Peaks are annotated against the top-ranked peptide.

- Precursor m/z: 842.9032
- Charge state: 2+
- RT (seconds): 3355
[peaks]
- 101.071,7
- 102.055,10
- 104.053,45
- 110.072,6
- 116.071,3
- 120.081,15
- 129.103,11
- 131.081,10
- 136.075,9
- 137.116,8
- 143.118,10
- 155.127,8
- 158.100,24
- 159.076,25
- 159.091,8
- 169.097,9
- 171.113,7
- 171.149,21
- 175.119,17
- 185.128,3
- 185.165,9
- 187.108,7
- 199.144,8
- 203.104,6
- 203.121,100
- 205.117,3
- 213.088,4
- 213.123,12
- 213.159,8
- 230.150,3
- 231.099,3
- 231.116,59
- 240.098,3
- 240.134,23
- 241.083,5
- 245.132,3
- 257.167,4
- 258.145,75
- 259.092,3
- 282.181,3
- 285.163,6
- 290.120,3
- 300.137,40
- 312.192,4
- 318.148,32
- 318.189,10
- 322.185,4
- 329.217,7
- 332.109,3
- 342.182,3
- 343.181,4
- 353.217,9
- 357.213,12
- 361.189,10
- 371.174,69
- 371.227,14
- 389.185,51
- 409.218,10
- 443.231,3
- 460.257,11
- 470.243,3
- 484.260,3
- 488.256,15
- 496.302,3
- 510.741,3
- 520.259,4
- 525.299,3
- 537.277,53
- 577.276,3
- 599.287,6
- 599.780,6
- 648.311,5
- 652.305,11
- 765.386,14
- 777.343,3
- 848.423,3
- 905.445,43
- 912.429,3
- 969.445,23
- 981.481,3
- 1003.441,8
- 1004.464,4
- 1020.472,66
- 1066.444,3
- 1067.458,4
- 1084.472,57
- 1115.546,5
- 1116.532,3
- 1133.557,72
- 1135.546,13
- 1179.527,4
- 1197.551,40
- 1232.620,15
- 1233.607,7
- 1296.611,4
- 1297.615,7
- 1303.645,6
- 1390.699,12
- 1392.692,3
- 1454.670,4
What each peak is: 101.071 (immonium Q), 104.053 (immonium M), 120.081 (immonium F), 131.081 (internal SA-CO), 143.118 (internal AV-CO), 159.076 (internal SA), 169.097 (internal VS-H2O), 171.113 (internal AV), 175.119 (y1), 185.165 (internal VL-CO), 187.108 (internal VS), 203.121 (a2), 213.159 (internal VL), 231.116 (b2), 240.134 (internal VSA-H2O), 258.145 (internal VSA), 300.137 (b3-H2O), 318.148 (b3), 322.185 (y2), 357.213 (internal VSAV), 361.189 (a4), 371.174 (b4-H2O), 371.227 (internal SAVL), 389.185 (b4), 409.218 (y3), 460.257 (a5), 470.243 (b5-H2O), 488.256 (b5), 537.277 (y4), 599.287 (y10++), 652.305 (y5), 765.386 (y6), 848.423 (y7-CH4SO), 905.445 (y8-CH4SO), 912.429 (y7), 969.445 (y8), 1020.472 (y9-CH4SO), 1084.472 (y9), 1133.557 (y10-CH4SO), 1197.551 (y10), 1232.620 (y11-CH4SO), 1296.611 (y11), 1390.699 (y13-CH4SO)
Peptide call: MVSAVLN[Deamidated]GM[Oxidation]LDQSFR
Est. probability: 99%
Also possible: none
Chemical formula: C71H117N19O24S2
Error: -2.5 ppm
Explained intensity: 77%
Protein: DNA-dependent protein kinase catalytic subunit (PRKDC, P78527)
Organism: Homo sapiens
Order taken from the database: M1-V2

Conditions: Species sampled: Homo sapiens. Experimental condition: strain: HEK293T; material: nuclear extract pull-down; extract: mononucleosome pull-down, in-gel digest; bait: H2AK119ub1 mononucleosome and unmodified H2A mononucleosome mixed. Digestion protease: trypsin. Mass spectrometer: Q Exactive. Fragmentation method: HCD.